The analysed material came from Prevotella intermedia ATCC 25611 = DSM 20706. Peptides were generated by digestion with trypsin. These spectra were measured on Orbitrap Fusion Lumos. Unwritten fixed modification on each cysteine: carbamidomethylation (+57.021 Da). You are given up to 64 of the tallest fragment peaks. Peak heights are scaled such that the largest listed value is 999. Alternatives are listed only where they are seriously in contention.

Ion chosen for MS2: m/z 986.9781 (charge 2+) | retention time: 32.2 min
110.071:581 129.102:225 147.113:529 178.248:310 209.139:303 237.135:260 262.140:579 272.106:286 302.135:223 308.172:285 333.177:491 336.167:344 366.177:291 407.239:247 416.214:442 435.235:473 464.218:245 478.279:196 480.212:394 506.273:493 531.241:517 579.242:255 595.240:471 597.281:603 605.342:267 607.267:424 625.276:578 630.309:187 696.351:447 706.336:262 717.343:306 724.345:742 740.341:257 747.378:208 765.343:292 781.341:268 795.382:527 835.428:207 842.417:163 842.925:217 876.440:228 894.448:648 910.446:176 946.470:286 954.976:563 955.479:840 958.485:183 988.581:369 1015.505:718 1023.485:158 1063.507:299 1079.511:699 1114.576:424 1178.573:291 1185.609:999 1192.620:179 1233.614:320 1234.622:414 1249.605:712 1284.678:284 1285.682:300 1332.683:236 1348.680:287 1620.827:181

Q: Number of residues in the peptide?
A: It contains 20 residues.

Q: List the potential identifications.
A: ASMPTHVAVGGALSVDM(ox)ADK
Reliability: confident
Alternative assignments: nothing close

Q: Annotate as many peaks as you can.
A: H immonium = 110.071, y1-H2O = 129.102, y1 = 147.113, int. HV-CO = 209.139, int. HV = 237.135, y2 = 262.140, b3-H2O = 272.106, int. SVD = 302.135, int. HVA = 308.172, y3 = 333.177, int. PTH = 336.167, int. HVAV = 407.239, y4-CH4SO = 416.214, int. PTHV = 435.235, y4 = 480.212, int. PTHVA = 506.273, y5-CH4SO = 531.241, y5 = 595.240, a6 = 597.281, int. PTHVAV = 605.342, b6-H2O = 607.267, b6 = 625.276, y6-CH4SO = 630.309, a7 = 696.351, b7-H2O = 706.336, y7-CH4SO = 717.343, b7 = 724.345, b16^2 = 747.378, y7 = 781.341, b8 = 795.382, y17^2 = 842.417, y17^2+i = 842.925, b9-H2O = 876.440, b9 = 894.448, precursor-CH4SO^2 = 954.976, precursor-CH4SO^2+i = 955.479, y10-CH4SO = 958.485, y11-CH4SO = 1015.505, y12-CH4SO = 1114.576, y12 = 1178.573, y13-CH4SO = 1185.609, b13 = 1192.620, y13 = 1249.605, y14-CH4SO = 1284.678, y14-CH4SO+i = 1285.682, y14 = 1348.680

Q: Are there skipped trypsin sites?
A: Missed cleavages: none.

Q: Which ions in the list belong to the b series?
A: b6, b7, b8, b9, b13 and b16.

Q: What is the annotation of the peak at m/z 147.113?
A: For m/z 147.113, the assignment is y1: the last residue (K), charge 1+.